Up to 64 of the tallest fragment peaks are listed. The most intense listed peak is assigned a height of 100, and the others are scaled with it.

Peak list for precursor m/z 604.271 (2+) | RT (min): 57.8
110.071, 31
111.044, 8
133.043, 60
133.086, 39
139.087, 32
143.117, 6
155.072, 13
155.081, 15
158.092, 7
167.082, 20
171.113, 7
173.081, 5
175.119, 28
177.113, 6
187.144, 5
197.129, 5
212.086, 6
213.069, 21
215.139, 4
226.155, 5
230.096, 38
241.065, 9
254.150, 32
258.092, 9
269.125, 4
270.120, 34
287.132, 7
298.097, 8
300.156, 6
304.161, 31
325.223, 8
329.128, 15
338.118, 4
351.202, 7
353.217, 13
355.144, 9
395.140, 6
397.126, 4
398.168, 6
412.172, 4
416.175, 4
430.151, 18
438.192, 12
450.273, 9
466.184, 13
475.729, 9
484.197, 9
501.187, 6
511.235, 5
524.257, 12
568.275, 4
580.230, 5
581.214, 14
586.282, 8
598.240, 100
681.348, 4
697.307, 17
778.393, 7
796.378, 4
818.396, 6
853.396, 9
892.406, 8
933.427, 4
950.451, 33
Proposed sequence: C(+57.02)PPGVVPAC(+57.02)HN [firm]
Calculated monoisotopic mass: 1206.5274 Da; Backbone bonds with an ion: 9 of 10; Protein match: Fatty acid synthase (FASN, P49327); Species: Homo sapiens; Order not shown by the fragments: H10-N11
Marked peaks: immonium H 110.071, a1 133.043, int. PG 155.081, int. VP 197.129, a2 230.096, int. PGV 254.150, b2 258.092, y2 270.120, int. C(+57.02)H 298.097, int. PAC(+57.02) 329.128, int. PPGV 351.202, int. PGVV 353.217, b3 355.144, y3 430.151, int. PPGVV 450.273, int. PAC(+57.02)H 466.184, y9^2 475.729, y4 501.187, b5 511.235, y10^2 524.257, y5-NH3 581.214, y5 598.240, y6 697.307, b8 778.393, y7 796.378, y8 853.396, y9-NH3 933.427, y9 950.451

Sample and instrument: The biological source of the sample is Homo sapiens. Spectra were acquired by HCD fragmentation.